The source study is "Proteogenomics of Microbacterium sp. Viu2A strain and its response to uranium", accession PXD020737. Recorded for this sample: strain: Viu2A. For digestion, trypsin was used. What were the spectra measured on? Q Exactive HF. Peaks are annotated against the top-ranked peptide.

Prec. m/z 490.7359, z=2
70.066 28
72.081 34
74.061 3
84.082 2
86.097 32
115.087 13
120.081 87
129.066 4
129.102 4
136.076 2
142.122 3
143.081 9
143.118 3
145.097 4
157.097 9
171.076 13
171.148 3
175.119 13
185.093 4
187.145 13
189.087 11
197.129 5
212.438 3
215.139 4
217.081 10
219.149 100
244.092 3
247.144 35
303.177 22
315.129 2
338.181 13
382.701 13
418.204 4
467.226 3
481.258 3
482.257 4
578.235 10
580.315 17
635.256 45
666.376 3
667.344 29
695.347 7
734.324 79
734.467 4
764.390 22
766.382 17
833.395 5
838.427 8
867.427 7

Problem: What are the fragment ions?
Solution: 175.119 -> y_1+, 303.177 -> y_3+, 418.204 -> y_4+, 578.235 -> y_5+, 635.256 -> y_6+, 734.324 -> y_7+, 833.395 -> y_8+, 247.144 -> b_2+, 219.149 -> a_2+, 129.066 -> internal GA, 129.102 -> internal VG-CO, 157.097 -> internal VG, 244.092 -> internal DGA, 72.081 -> immonium V, 120.081 -> immonium F

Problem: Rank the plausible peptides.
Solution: FVVGC[+57.0215]DGAR
Certainty: confident

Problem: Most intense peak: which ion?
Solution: m/z: 219.149 | Ion: a_2+ | Description: the first 2 residues (FV), charge 1+, minus CO